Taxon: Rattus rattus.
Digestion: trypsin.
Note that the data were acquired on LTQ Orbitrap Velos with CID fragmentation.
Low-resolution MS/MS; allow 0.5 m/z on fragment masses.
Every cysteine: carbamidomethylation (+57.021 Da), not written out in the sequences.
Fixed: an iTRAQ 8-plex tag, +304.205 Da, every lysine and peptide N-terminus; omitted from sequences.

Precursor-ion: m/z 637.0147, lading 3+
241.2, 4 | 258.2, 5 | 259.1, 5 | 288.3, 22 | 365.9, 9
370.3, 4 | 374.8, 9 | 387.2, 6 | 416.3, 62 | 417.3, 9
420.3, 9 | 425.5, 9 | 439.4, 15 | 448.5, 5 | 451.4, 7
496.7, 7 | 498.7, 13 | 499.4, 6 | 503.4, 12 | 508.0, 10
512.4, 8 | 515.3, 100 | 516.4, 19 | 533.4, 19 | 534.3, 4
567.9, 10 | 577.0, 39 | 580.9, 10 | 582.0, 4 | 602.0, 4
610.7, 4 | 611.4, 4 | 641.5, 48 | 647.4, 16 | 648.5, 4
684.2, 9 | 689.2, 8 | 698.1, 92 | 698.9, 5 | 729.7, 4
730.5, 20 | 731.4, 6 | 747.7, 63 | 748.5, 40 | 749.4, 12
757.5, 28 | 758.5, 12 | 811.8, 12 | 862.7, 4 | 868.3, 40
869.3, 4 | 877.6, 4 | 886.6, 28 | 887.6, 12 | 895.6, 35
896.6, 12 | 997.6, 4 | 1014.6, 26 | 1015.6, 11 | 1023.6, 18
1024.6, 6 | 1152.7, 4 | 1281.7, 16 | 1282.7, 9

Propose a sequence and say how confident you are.
DINTFQEEIVQLR (0.99)

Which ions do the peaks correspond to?
288.3 (y2) | 416.3 (y3) | 515.3 (y4) | 757.5 (y6) | 886.6 (y7) | 1014.6 (y8) | 508.0 (y8(2+)) | 420.3 (b1) | 533.4 (b2) | 647.4 (b3) | 374.8 (b4(2+)) | 895.6 (b5) | 1023.6 (b6) | 512.4 (b6(2+)) | 1152.7 (b7) | 577.0 (b7(2+)) | 1281.7 (b8) | 641.5 (b8(2+)) | 698.1 (b9(2+)) | 747.7 (b10(2+)) | 811.8 (b11(2+)) | 868.3 (b12(2+)) | 611.4 (y5-17) | 370.3 (y6-18(2+)) | 997.6 (y8-17) | 730.5 (b4-18) | 877.6 (b5-18) | 503.4 (b6-18(2+)) | 567.9 (b7-18(2+)) | 689.2 (y11(2+) or b9-18(2+)) | 417.3 (y3 M+1) | 516.4 (y4 M+1) | 534.3 (b2 M+1) | 648.5 (b3 M+1) | 758.5 (y6 M+1) | 887.6 (y7 M+1) | 896.6 (b5 M+1) | 1015.6 (y8 M+1) | 1024.6 (b6 M+1) | 1282.7 (b8 M+1)

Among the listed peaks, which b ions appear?
b1, b2, b3, b4, b5, b6, b7, b8, b9, b10, b11 and b12.

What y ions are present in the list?
y2, y3, y4, y6, y7 and y8.

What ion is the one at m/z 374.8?
What appears at m/z 374.8 is b4(2+), namely the first 4 residues (DINT), charge 2+.

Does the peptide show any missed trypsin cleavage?
Zero.